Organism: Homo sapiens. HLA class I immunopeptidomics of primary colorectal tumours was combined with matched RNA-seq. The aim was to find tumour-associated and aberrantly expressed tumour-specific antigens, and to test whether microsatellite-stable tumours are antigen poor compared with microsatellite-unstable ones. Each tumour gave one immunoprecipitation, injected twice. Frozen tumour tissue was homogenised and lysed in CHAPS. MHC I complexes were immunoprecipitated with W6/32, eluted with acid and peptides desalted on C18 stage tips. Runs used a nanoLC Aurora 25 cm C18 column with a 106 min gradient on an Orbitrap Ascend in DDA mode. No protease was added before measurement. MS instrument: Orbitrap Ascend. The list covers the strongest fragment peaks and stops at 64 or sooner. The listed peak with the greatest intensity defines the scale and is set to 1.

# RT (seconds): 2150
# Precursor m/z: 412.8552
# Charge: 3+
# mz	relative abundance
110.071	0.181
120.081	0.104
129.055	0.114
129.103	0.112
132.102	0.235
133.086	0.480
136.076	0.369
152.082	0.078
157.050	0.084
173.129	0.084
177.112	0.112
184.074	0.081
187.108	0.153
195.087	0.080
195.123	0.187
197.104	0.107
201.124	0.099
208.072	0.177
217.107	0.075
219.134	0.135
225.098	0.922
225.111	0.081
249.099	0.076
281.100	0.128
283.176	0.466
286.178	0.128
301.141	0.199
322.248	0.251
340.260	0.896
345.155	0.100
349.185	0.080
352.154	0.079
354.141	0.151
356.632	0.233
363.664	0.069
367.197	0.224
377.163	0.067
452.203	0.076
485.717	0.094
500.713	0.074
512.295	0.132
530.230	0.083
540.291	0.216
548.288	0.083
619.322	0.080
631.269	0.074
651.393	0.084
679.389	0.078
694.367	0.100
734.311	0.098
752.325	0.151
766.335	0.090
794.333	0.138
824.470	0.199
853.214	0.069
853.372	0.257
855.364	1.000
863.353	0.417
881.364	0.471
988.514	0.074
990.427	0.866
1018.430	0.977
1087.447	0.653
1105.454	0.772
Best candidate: SHEESREYSL (prob. 0.99)
Formula: C51H77N15O21; Calculated monoisotopic mass: 1235.5418 Da; Intensity explained: 45%; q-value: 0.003; Species: Homo sapiens; Observed mass: 1235.544 Da
Assignments: [(132.102, "y1"), (219.134, "y2"), (225.098, "b2"), (354.141, "b3"), (363.664, "b6^2+"), (855.364, "b7"), (1018.430, "b8"), (1105.454, "b9"), (201.124, "y2-18"), (500.713, "b8-18^2+"), (1087.447, "b9-18"), (197.104, "a2"), (990.427, "a8"), (110.071, "imm. H"), (136.076, "imm. Y")]